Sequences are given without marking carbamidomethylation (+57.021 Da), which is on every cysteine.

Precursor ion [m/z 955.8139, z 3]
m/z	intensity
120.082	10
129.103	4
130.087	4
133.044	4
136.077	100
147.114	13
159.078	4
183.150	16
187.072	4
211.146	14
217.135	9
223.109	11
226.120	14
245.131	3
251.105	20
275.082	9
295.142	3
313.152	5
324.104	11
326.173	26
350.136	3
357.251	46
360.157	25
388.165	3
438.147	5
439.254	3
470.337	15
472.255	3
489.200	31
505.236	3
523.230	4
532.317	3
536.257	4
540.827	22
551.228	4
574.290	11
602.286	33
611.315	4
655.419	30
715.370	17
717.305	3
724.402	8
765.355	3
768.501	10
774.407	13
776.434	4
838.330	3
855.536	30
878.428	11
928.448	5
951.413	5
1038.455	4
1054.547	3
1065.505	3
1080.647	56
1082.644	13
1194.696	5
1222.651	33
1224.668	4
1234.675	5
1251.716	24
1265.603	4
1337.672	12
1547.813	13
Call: DAYPFDEIIYCNIGNPQSLGQLPIK (99%)
PTMs: only the fixed ones
Elemental formula: C130H197N31O40S
Calculated mass: 2864.4055 Da
Error: +5.0 ppm
Backbone bonds with an ion: 13 of 24
Precursor neutral mass: 2864.420 Da
Residues the ladder does not order: D1-A2, P4-E7, I9-I13, P16-Q17, G20-Q21, P23-I24
Fragment annotation: {"120.082": "immonium F", "129.103": "y1-H2O", "130.087": "y1-NH3", "133.044": "immonium C(cam)", "136.077": "immonium Y", "147.114": "y1", "159.078": "a2", "183.150": "int. LP-CO", "187.072": "b2", "211.146": "int. LP", "217.135": "int. PF-CO", "226.120": "int. PQ", "245.131": "int. PF", "275.082": "int. CN", "295.142": "int. PQS-H2O", "313.152": "int. PQS", "324.104": "int. YC", "350.136": "b3", "357.251": "y3", "360.157": "int. PFD", "388.165": "int. CNI", "438.147": "int. YCN", "470.337": "y4", "489.200": "int. PFDE", "505.236": "int. FDEI", "532.317": "y10-NH3++", "540.827": "y10++", "551.228": "int. IYCN", "602.286": "int. PFDEI", "611.315": "int. PQSLGQ", "655.419": "y6", "715.370": "int. PFDEII", "768.501": "y7", "838.330": "b7", "855.536": "y8", "951.413": "b8", "1080.647": "y10", "1194.696": "y11", "1234.675": "y12-NH3", "1251.716": "y12"}

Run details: Organism(s): Arabidopsis thaliana. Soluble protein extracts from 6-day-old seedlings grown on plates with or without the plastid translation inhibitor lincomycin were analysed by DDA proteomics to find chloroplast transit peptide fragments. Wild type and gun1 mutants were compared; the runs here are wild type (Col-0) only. Conditions of this sample: strain: Col-0; genotype: wild type; material: seedlings (cotyledons); treatment: lincomycin; time: 6 days after sowing; extract: soluble protein fraction. The enzyme used for digestion was trypsin. Tandem mass spectra were obtained on Q Exactive.